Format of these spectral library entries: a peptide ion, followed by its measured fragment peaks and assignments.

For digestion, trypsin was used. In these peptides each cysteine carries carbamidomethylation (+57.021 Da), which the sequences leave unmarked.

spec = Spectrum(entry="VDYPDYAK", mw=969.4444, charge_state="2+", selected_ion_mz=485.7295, mzs=np.array([70.07,72.08,74.06,84.04,84.08,86.10,87.06,99.06,101.07,102.06,104.05,110.07,120.08,125.07,129.07,129.10,130.09,136.08,143.12,147.08,147.11,153.07,157.13,169.10,177.10,183.92,185.09,185.17,187.11,189.09,200.14,201.12,205.10,213.09,215.10,216.10,218.15,233.10,244.17,267.12,277.09,282.99,284.99,289.19,319.11,332.13,341.87,376.15,377.16,378.68,381.21,392.11,400.22,418.23,437.39,458.31,474.25,496.23,505.20,549.27,555.24,590.28,593.29,650.32]), intensities=np.array([30.05,98.44,43.73,31.01,32.13,45.90,18.48,3.67,5.28,8.11,22.45,7.56,20.57,6.34,5.24,39.62,20.96,100.00,6.04,18.41,35.60,5.91,4.26,18.98,7.18,3.72,5.06,4.42,30.59,6.15,6.41,6.05,5.70,16.52,24.85,3.99,34.06,4.46,25.10,16.02,4.61,6.18,22.97,7.02,5.88,7.00,3.62,12.84,3.72,4.23,19.71,24.13,8.03,13.57,3.78,14.18,13.81,5.60,7.00,24.27,5.58,4.39,32.18,21.95]), label=["imm P","imm V","","","imm K-NH3","","","","","","","","","","","y1-H2O","y1-NH3","imm Y","","","y1","","","","","","internal-PD-CO","","a2","","y2-H2O","y2-NH3","","internal-PD","b2","","y2","","","","","","","","","","","internal-DYP","","y6++","y3","","","","","","","","","","","","y5",""])
How sure: very strong, 99%

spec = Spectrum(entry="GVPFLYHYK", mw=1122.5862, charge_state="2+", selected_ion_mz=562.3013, mzs=np.array([84.08,86.10,101.70,110.07,118.56,120.08,122.99,129.10,130.09,136.08,147.11,157.10,160.67,185.50,199.18,217.13,227.18,245.13,262.60,267.42,273.13,279.39,301.13,310.18,319.14,358.21,393.25,405.17,414.21,429.23,435.73,447.23,464.19,475.25,475.75,484.26,486.22,521.28,610.30,630.34,658.34,705.37,723.38,725.38,810.45,821.40,839.41,870.45,872.44,896.48,925.78,967.49,968.52]), intensities=np.array([11.02,63.92,1.71,13.82,1.57,7.38,1.42,97.12,9.73,8.76,15.71,12.66,1.66,1.58,47.58,78.86,9.94,42.99,1.56,1.88,2.97,1.55,20.50,20.76,2.03,13.87,6.19,1.87,9.68,2.25,2.07,22.60,2.55,2.56,2.66,100.00,1.87,6.95,24.77,3.49,19.31,2.57,56.59,7.57,2.94,7.06,2.90,40.94,3.03,22.20,2.08,10.21,4.03]), label=["imm K-NH3","imm L/I","","imm H","","imm F","","a2","y1-NH3","imm Y","y1","b2","","","","internal-PF-CO","","internal-PF","","","internal-YH-CO","","internal-YH","y2","","internal-PFL","","","internal-LYH","","y6++","y3","internal-YHY","","","y7++","","internal-PFLY","y4","","internal-PFLYH","","y5","","","internal-PFLYHY","","y6","","","","",""])
How sure: very strong, 99%

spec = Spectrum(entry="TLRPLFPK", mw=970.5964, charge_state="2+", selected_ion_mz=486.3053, mzs=np.array([70.07,72.08,74.06,84.04,84.08,86.10,87.06,88.04,91.05,101.07,104.05,110.07,119.05,120.08,129.10,130.07,130.09,136.08,143.12,146.06,147.11,158.09,175.12,183.15,187.11,187.14,201.12,209.13,211.14,213.63,215.14,217.10,217.14,219.11,226.15,227.14,234.12,244.17,258.14,260.11,262.12,267.12,299.14,327.13,331.12,349.23,368.23,371.24,375.21,385.26,399.26,442.28,495.31,496.29,513.31,514.32,536.25,581.38,601.37,636.32,644.35,646.35,700.45,728.44]), intensities=np.array([29.64,13.56,1.21,3.66,16.44,21.03,1.28,3.02,1.42,1.09,3.42,5.76,1.29,15.00,14.14,1.37,5.25,100.00,1.59,1.55,11.46,1.18,9.61,3.17,1.19,4.91,1.15,1.16,1.88,1.09,1.36,2.07,1.36,1.91,10.63,1.45,3.27,30.71,1.54,1.55,1.14,1.94,42.99,10.39,3.21,3.79,6.45,5.78,1.26,20.63,1.24,2.06,1.68,3.63,8.97,1.80,2.03,7.78,1.16,1.43,35.11,2.10,9.09,14.23]), label=["imm P","","a1","","imm K-NH3","imm L/I","","","","","","","","imm F","y1-H2O","","y1-NH3","","","","y1","","","","","a2","","","","","b2","","","","y2-H2O","y2-NH3","","y2","","","","","","","","","","b3","","","","","","","","","","b5","y5","","","","a6","b6"])
How sure: very strong, 98%

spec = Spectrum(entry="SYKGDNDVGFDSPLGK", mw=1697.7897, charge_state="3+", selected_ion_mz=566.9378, mzs=np.array([120.08,129.10,130.09,136.08,147.11,155.05,157.10,172.07,173.13,177.10,187.14,197.13,199.18,204.13,215.14,223.11,227.18,233.13,240.13,243.13,247.11,248.16,251.10,268.17,284.16,290.08,302.08,319.11,335.19,390.66,414.27,417.68,449.23,501.30,530.22,532.24,551.25,586.39,598.32,612.30,616.33,645.33,658.39,665.30,708.32,711.37,714.45,716.38,762.32,763.29,763.41,764.40,780.32,818.41,820.42,846.41,874.46,877.51,879.38,905.44,916.49,917.48,936.41,1035.58]), intensities=np.array([42.50,27.27,7.75,24.22,11.74,5.38,2.98,6.40,4.78,18.70,20.10,7.40,15.26,16.17,9.67,28.03,4.19,7.83,5.43,3.00,4.75,5.94,3.13,4.58,3.10,4.28,6.05,25.29,6.87,12.00,38.33,4.70,14.82,27.71,24.60,5.26,4.64,6.65,5.18,43.63,44.92,5.64,5.41,8.03,4.80,21.08,5.32,9.81,5.30,5.62,15.05,5.96,85.50,6.23,100.00,7.10,7.53,4.73,3.09,11.52,12.56,11.69,4.84,4.65]), label=["imm F","y1-H2O","y1-NH3","imm Y","y1","","internal-VG","","","","","","","y2","","a2","","","","","","","b2","internal-PLG","","","","","","b7++","y4","","","y5","","","b5","","y6-H2O","","y6","","","","","","","","","b7-NH3","","","b7","","y8","","","","b8","","","","b9",""])
How sure: very strong, 99%

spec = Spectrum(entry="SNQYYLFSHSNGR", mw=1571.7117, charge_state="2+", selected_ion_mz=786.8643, mzs=np.array([110.07,118.94,135.69,202.08,232.14,300.52,313.12,330.14,334.87,429.35,433.21,493.20,570.27,657.30,702.91,804.38,917.46,1027.50,1080.52,1125.55,1294.89]), intensities=np.array([10.31,7.53,9.08,21.63,11.97,13.72,14.32,27.27,14.83,13.56,24.16,29.93,23.21,84.96,18.65,100.00,91.02,19.19,77.69,20.26,19.37]), label=["imm H","","","b2","y2","","b3-NH3","b3","","","y4","b4","y5","y6","","y7","y8","","y9","",""])
How sure: very strong, 99%